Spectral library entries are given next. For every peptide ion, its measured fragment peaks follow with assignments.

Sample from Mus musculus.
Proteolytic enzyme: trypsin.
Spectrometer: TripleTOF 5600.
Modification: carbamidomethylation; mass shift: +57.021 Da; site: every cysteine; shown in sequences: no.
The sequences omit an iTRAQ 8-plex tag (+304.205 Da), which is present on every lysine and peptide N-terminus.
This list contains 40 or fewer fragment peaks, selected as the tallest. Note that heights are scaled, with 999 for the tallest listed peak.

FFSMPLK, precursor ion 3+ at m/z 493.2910
110.072 277
136.075 169
141.102 241
143.102 304
145.100 183
145.110 280
147.109 205
160.090 438
161.113 194
162.093 292
163.113 157
166.102 181
171.058 194
183.148 182
201.182 999
203.184 193
219.194 402
221.195 215
305.210 320
305.211 302 cleaved tag
362.235 289
376.247 499
418.290 333
424.287 289 a1
440.276 229 y5^2
451.315 815 y1
452.263 200
452.280 546 b1
489.327 157
564.398 448 y2
571.357 229 a2
588.391 176
599.348 265 b2
631.377 217
645.428 229
661.443 293 y3
668.368 399 b3-H2O
686.368 387 b3
765.441 362
890.577 157
Match probability: 99%

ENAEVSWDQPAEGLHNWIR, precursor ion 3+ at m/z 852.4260
110.076 348
143.106 383
145.100 261
159.091 565 Imm-W
160.090 569
175.117 478 y1
187.071 229 internal EG
201.188 391
203.182 272
219.192 569
274.119 229 internal SW
298.138 230 internal PAE
305.205 416
337.175 261
434.255 434 b1
438.192 261
474.288 304 y3
548.294 434 b2
551.263 382
588.314 391 y4
619.332 782 b3
619.360 261
691.371 272
725.392 317 y5
748.365 869 b4
748.398 261
781.387 230
847.425 304
847.452 348 b5
848.452 391
895.506 999 y7
916.451 501 b6-H2O
934.475 696 b6
1024.545 304 y8
1095.583 533 y9
1192.621 924 y10
1193.667 274
1235.572 434 b8
1363.639 305 b9
1398.753 559
Match probability: 99%

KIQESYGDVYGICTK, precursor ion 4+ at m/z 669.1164
110.069 335
136.073 650 Imm-Y
141.092 393
143.097 402
145.096 271
145.106 302
160.084 802
162.089 281
201.178 955
203.181 482
219.191 856
221.191 282
246.149 233
255.082 227
305.204 368
323.212 554
418.284 291
418.298 292
451.312 867 y1
452.248 293
522.355 290
552.366 406 y2
619.370 234
688.431 226
706.434 313
709.392 259
712.388 291 y3
717.357 290
776.423 240
803.490 239
807.457 288 y4-H2O
886.479 313
1036.661 327
1107.682 421 b4
1164.735 236
1190.712 226
1208.725 301
1529.823 999 b8
1628.916 226 b9
1848.986 270 b11
Match probability: 98%